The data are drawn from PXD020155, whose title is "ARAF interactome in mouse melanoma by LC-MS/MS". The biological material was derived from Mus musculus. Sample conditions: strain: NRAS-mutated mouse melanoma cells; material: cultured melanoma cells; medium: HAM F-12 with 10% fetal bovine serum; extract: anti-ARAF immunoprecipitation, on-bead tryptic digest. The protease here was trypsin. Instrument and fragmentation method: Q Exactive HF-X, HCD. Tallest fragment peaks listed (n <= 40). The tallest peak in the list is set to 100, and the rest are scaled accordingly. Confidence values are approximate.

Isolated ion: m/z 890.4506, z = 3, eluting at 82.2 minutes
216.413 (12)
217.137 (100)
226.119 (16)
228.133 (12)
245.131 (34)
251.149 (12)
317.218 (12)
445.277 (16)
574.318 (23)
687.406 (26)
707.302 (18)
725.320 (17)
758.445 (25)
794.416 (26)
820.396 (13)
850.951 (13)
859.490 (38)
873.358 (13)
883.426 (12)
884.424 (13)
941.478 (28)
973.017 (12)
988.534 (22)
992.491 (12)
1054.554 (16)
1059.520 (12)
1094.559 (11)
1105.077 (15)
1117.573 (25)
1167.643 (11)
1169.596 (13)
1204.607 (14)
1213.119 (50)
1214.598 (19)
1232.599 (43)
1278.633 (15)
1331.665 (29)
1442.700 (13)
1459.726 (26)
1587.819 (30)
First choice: IMSETYMLIKQVDEETALEQAVK
How sure: very high
Mods: none | Formula: C116H193N27O40S2 | Monoisotopic mass: 2668.3340 Da | Precursor mass error: -1.5 ppm | Share of listed intensity explained: 81% | Cleavages seen: 19 of 22
Explained peaks: 217.137 (a2) | 228.133 (int(QV)) | 245.131 (b2) | 317.218 (y3) | 445.277 (y4) | 574.318 (y5) | 687.406 (y6) | 707.302 (b6-18) | 725.320 (b6) | 758.445 (y7) | 794.416 (y14(2+)) | 850.951 (y15(2+)) | 859.490 (y8) | 973.017 (y17(2+)) | 988.534 (y9) | 1054.554 (y18(2+)) | 1105.077 (y19(2+)) | 1117.573 (y10) | 1169.596 (y20(2+)) | 1204.607 (y21-17(2+)) | 1213.119 (y21(2+)) | 1214.598 (y11-18) | 1232.599 (y11) | 1278.633 (y22(2+)) | 1331.665 (y12) | 1442.700 (y13-17) | 1459.726 (y13) | 1587.819 (y14)